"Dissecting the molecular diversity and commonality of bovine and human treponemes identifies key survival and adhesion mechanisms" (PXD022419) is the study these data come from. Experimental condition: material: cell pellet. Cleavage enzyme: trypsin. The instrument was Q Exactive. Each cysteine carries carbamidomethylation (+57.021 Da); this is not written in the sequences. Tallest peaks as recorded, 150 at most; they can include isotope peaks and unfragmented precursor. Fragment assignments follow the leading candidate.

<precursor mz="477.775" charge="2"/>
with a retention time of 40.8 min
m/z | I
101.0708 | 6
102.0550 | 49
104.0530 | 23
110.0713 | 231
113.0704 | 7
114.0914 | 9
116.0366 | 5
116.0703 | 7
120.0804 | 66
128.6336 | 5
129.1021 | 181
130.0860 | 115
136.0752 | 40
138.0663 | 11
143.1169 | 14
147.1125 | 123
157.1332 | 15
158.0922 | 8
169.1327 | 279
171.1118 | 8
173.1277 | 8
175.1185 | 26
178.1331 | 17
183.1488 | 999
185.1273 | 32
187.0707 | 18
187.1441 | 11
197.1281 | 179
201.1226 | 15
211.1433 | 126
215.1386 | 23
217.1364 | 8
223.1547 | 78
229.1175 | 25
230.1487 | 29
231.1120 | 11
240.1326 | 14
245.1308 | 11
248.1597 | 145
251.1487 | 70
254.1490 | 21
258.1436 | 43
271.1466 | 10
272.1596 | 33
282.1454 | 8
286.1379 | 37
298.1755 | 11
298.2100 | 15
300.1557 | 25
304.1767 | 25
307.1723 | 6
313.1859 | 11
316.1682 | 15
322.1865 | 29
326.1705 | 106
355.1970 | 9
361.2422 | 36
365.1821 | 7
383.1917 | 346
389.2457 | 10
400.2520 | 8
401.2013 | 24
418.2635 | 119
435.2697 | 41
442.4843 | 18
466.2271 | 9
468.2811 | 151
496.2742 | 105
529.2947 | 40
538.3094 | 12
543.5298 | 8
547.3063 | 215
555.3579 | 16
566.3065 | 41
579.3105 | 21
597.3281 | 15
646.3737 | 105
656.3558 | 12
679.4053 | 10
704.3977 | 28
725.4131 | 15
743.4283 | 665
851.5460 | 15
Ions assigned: 110.0713 [H immonium]; 129.1021 [y1-18]; 147.1125 [y1]; 130.0860 [y1-17]; 223.1547 [a2]; 251.1487 [b2]; 102.0550 [E immonium]; 258.1436 [y2-18]; 435.2697 [b4]; 566.3065 [b5]; 322.1865 [b3]; 704.3977 [y6]; 304.1767 [b3-18]; 104.0530 [M immonium]
Suggested sequence: HLALMLEK
Probability: 0.99
PTMs: none
Calculated mass: 953.5368 Da
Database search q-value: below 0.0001